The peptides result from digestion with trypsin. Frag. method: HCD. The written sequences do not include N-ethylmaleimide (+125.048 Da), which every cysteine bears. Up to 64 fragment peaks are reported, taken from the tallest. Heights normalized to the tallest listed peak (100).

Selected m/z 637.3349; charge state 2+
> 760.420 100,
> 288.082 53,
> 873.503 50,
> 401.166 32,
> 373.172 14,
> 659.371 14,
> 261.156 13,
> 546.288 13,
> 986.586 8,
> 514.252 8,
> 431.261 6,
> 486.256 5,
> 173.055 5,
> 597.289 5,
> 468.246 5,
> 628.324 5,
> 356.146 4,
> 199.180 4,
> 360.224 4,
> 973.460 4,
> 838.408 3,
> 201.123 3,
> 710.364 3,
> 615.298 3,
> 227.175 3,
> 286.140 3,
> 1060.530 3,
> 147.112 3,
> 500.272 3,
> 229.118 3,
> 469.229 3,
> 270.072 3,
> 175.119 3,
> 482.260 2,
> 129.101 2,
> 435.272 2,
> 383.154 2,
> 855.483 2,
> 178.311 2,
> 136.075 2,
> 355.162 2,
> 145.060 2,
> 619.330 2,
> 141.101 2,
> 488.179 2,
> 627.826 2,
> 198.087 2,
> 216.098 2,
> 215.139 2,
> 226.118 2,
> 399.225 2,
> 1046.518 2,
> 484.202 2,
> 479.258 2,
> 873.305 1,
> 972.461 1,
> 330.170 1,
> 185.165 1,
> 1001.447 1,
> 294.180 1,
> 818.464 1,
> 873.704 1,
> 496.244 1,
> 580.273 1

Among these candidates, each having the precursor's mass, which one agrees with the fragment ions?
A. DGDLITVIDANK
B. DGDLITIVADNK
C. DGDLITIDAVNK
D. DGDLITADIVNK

Best fit: C
How many b and y ions does each candidate match? 11 for A, 12 for B, 14 for C and 12 for D.

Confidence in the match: 0.99
Matched peaks: 129.101: y1-H2O | 145.060: a2 | 147.112: y1 | 173.055: b2 | 199.180: internal LI-CO | 201.123: internal DL-CO | 215.139: internal IT | 227.175: internal LI | 229.118: internal DL | 261.156: y2 | 270.072: b3-H2O | 286.140: internal GDL | 288.082: b3 | 360.224: y3 | 373.172: a4 | 383.154: b4-H2O | 399.225: internal GDLI | 401.166: b4 | 431.261: y4 | 486.256: a5 | 496.244: b5-H2O | 514.252: b5 | 546.288: y5 | 597.289: b6-H2O | 615.298: b6 | 628.324: precursor-H2O^2 | 659.371: y6 | 760.420: y7 | 873.503: y8 | 986.586: y9